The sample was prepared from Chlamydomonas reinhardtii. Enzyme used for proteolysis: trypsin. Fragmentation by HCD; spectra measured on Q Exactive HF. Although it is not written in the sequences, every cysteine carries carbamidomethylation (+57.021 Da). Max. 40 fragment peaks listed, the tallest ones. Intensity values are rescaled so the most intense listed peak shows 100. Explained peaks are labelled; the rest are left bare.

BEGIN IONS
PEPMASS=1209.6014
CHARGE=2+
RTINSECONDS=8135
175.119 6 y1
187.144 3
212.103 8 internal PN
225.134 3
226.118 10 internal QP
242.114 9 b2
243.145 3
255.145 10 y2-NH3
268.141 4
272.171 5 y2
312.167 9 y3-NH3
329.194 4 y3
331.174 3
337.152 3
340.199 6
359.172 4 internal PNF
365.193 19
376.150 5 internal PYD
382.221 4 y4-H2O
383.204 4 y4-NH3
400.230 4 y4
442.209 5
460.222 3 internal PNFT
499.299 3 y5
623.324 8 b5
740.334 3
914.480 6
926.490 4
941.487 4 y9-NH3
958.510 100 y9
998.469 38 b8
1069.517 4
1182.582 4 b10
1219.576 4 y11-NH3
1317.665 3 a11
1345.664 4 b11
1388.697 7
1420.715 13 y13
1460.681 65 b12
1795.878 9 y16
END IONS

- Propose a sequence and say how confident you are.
  [Acetyl]-AQPQRPYDALYDPNFTVAGPR
Conf.: confident, 99%

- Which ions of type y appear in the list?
  y1, y2, y3, y4, y5, y9, y13 and y16.

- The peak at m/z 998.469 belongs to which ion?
  The peak at m/z 998.469 is the ion b8, which here means the first 8 residues (AQPQRPYD), charge 1+.

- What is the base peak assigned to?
  m/z: 958.510 | Ion: y9 | Description: the last 9 residues (PNFTVAGPR), charge 1+

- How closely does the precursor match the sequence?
  The computed m/z is 1209.5955; the error is therefore +4.9 ppm.